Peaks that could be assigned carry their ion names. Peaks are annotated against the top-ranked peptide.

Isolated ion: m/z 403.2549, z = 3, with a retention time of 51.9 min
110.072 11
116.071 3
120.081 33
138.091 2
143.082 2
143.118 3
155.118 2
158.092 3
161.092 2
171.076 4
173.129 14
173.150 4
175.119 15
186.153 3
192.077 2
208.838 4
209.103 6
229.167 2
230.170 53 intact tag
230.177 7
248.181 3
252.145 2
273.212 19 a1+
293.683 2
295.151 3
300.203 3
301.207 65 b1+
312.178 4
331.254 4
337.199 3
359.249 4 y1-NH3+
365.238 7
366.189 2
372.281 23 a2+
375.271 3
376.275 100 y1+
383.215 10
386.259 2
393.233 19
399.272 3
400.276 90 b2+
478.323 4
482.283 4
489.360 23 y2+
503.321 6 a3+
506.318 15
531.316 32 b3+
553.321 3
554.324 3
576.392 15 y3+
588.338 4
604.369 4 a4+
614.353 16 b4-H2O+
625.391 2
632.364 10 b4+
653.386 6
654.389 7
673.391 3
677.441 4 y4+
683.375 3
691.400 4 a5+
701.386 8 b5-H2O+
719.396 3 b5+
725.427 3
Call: (+229.16)-AVMTSIK(+229.16)
Confidence in the match: high
Also possible: none
Mods: a TMT 6/10/11-plex tag on the N-terminus and a TMT 6/10/11-plex tag on K7
Formula: C48[13C]8H100N10[15N]2O14S
Precursor error: +1.4 ppm
Share of listed intensity explained: 66%
Organism: Homo sapiens
Precursor neutral mass: 1206.743 Da
Order not shown by the fragments: none
Another precursor seems to contribute: (+229.16)-YIFAVAHR (3+, m/z 402.57): y1+ 175.12, y2+ 312.18, y3+ 383.22, y4+ 482.28, b2+ 506.32, y5+ 553.32, b3+ 653.39

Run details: The material is from Homo sapiens. Experimental condition: run type: fraction series; material: cells; fraction: 7. Proteolysis: trypsin. Spectra were recorded on Q Exactive HF using HCD fragmentation.